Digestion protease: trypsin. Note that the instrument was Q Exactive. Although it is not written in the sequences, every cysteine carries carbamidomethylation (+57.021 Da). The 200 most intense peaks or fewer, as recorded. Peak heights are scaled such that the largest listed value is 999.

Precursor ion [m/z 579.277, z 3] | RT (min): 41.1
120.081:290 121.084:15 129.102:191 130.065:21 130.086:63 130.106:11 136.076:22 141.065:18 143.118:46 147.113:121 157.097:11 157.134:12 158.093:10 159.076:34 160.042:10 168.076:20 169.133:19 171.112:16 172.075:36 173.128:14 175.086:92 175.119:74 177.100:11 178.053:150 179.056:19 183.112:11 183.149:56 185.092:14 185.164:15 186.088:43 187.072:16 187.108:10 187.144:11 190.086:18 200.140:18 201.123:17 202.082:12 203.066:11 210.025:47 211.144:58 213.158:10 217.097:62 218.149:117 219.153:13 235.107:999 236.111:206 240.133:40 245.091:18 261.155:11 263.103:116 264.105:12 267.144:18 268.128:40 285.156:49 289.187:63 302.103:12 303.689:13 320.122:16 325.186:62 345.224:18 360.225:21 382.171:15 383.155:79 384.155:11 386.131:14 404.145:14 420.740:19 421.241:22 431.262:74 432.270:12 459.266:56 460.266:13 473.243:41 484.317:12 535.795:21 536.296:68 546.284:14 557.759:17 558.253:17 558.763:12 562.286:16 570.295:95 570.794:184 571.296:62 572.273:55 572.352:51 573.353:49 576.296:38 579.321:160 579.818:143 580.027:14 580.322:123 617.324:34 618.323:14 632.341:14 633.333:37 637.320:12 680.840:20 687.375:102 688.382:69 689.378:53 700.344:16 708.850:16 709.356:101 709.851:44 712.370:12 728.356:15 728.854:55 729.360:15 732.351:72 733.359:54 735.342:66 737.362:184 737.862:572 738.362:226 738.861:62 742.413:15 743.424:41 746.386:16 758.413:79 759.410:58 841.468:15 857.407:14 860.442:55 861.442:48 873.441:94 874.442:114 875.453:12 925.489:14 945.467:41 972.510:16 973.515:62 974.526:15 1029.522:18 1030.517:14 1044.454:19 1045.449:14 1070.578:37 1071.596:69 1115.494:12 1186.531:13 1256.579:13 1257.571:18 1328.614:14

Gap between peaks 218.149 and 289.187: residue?
gap=71.038; residue=alanine (A); residue mass=71.037

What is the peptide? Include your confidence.
DFGGSDSPIKDADAAAAK, probability 99%

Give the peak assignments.
y1 147.113; y2 218.149; y3 289.187; y4 360.225; y5 431.262; y6 546.284; y7 617.324; y8 732.351; y9 860.442; y11 1070.578; y11++ 535.795; y15++ 708.850; y16++ 737.362; b2 263.103; b3 320.122; y1-H2O 129.102; y1-NH3 130.086; y2-H2O 200.140; y2-NH3 201.123; y12-NH3++ 570.794; y15-NH3++ 700.344; y16-H2O++ 728.356; y16-NH3++ 728.854; b2-H2O 245.091; a2 235.107; internal SP-CO 157.097; internal DA-CO 159.076; internal PI-CO 183.149; internal SP 185.092; internal DA 187.072; internal GGS 202.082; internal SD 203.066; internal PI 211.144; internal AAAA 285.156; imm. F 120.081; imm. F M+1 121.084; y1-H2O M+1 130.106; y2 M+1 219.153; a2 M+1 236.111; b2 M+1 264.105; y12-NH3++ M+1 571.296; y7 M+1 618.323; y16-NH3++ M+1 729.360; y8 M+1 733.359; y9 M+1 861.442